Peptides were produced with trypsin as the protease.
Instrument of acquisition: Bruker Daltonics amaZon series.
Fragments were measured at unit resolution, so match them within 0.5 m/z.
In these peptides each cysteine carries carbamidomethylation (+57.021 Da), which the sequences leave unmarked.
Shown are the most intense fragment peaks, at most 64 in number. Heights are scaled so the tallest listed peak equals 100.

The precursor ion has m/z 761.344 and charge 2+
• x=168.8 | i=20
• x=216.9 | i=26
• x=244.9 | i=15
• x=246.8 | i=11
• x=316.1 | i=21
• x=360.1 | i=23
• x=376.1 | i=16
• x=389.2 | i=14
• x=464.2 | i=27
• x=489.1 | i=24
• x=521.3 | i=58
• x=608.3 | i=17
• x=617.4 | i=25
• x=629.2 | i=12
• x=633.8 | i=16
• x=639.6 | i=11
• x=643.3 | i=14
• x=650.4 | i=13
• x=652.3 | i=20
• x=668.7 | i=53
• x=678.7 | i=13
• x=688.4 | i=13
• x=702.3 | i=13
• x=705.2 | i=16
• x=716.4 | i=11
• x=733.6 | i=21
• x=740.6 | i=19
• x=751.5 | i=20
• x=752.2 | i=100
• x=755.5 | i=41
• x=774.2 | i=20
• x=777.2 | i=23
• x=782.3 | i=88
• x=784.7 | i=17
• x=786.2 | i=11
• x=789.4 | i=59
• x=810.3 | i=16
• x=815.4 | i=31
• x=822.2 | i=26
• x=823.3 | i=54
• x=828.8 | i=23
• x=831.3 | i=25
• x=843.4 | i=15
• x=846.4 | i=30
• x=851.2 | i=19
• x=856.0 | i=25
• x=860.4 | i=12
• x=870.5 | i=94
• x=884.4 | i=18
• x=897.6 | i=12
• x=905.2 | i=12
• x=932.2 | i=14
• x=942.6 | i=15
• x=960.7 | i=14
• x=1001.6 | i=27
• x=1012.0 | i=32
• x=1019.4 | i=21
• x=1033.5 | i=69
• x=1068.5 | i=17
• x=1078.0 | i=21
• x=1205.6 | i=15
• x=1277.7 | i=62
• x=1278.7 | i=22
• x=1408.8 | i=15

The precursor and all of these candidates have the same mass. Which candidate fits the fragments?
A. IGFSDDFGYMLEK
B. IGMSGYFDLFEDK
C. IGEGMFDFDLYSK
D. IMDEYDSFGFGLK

D.

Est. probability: 99%
Fragment ions: 360.1 b3; 464.2 y4; 489.1 b4; 521.3 y5; 639.6 y11²⁺; 652.3 b5; 668.7 y6; 705.2 y12²⁺; 752.2 prec-H2O²⁺; 755.5 y7; 870.5 y8; 1033.5 y9; 1205.6 b10; 1277.7 y11; 1278.7 y11 isotope; 1408.8 y12